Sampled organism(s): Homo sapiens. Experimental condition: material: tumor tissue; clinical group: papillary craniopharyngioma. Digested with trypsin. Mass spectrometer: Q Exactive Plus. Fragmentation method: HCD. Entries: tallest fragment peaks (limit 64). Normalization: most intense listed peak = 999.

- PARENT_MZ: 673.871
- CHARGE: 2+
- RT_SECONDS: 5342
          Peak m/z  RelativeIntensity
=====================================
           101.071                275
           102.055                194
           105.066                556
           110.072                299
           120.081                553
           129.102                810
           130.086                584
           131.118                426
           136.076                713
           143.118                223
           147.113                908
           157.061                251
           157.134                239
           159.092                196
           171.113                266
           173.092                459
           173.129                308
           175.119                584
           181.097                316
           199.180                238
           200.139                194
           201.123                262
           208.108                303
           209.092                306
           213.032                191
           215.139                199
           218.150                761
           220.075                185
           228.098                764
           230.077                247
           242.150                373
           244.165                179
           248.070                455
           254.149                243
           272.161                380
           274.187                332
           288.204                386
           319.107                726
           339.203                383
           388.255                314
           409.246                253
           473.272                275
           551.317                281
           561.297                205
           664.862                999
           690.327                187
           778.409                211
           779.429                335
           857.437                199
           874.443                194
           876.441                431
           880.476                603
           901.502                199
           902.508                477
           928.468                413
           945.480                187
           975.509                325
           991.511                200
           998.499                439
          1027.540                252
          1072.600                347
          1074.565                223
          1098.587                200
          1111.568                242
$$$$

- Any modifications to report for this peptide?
  Negative.

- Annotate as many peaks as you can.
  y1 +K = 147.11 | y2 +A = 218.15 | y4 +GL = 388.26 | y5 +Y = 551.32 | y7 +DI = 779.43 | y8 +T = 880.48 | b3 +QPL = 339.20 | y1-H2O = 129.10 | y1-NH3 = 130.09 | y2-H2O = 200.14 | y2-NH3 = 201.12 | y9-NH3 = 991.51 | b2-H2O = 208.11 | b2-NH3 = 209.09 | b7-H2O = 778.41 | b9-H2O = 998.50 | b10-H2O = 1111.57 | a1 = 101.07 | prec-H2O²⁺ = 664.86 | internal GLA = 242.15 | immonium Y = 136.08

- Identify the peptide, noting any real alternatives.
  1) QPLQTDIYGLAK (confident, 99%)

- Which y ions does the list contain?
  y1, y2, y4, y5, y7 and y8.